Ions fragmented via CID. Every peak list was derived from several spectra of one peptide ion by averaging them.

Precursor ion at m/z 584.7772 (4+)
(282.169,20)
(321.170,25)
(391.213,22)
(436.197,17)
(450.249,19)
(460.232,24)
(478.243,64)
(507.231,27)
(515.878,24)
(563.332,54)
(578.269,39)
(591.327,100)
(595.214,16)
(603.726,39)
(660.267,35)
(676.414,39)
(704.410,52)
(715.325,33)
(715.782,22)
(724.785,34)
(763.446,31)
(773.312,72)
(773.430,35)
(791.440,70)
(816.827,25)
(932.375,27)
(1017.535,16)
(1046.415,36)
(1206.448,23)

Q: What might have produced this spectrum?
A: RPHSILSPEIC(+57.02)NGC(+57.02)HAADSSK
Posterior probability: 99%

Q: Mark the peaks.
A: {"321.170": "y3", "391.213": "b3", "436.197": "y4", "450.249": "a4", "460.232": "b4-H2O", "478.243": "b4", "507.231": "y5", "515.878": "y14³⁺", "563.332": "a5", "578.269": "y6", "591.327": "b5", "595.214": "y11-NH3²⁺", "603.726": "y11²⁺", "660.267": "y12²⁺", "676.414": "a6", "704.410": "b6", "715.325": "y7", "715.782": "y13-H2O²⁺", "724.785": "y13²⁺", "763.446": "a7", "773.312": "y14²⁺", "773.430": "b7-H2O", "791.440": "b7", "816.827": "y15²⁺", "932.375": "y9", "1017.535": "b9", "1046.415": "y10", "1206.448": "y11"}

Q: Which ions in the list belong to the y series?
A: y3, y4, y5, y6, y7, y9, y10, y11, y12, y13, y14 and y15.

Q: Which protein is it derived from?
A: Probable bifunctional methylthioribulose-1-phosphate dehydratase/enolase-phosphatase E1 (B4G0F3), residues 256 to 276.